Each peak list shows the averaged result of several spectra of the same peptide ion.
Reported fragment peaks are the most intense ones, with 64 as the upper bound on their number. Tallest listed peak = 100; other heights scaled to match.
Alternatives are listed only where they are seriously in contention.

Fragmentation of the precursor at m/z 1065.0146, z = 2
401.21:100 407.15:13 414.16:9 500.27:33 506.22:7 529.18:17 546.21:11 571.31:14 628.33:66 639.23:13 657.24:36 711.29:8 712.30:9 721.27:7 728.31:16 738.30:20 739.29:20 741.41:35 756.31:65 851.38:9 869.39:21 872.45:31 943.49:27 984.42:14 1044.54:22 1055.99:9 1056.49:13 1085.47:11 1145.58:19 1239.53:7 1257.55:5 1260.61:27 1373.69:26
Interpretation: SYYDQVLDTTAMLGAVPER
Estimated confidence: near certain, 99%
Order not fixed by the main ion series: S1-Y3, P17-R19
Marked peaks:
mz,ion
401.21,y3
407.15,int. YDQ
414.16,b3
500.27,y4
506.22,int. YDQV
529.18,b4
571.31,y5
628.33,y6
639.23,b5-H2O
657.24,b5
728.31,a6
738.30,b6-H2O
741.41,y7
756.31,b6
851.38,b7-H2O
869.39,b7
872.45,y8
943.49,y9
984.42,b8
1044.54,y10
1055.99,prec-H2O++
1056.49,prec-NH3++
1085.47,b9
1145.58,y11
1239.53,b11-H2O
1257.55,b11
1260.61,y12
1373.69,y13

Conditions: Source organism: Zea mays. Fragmentation technique: CID.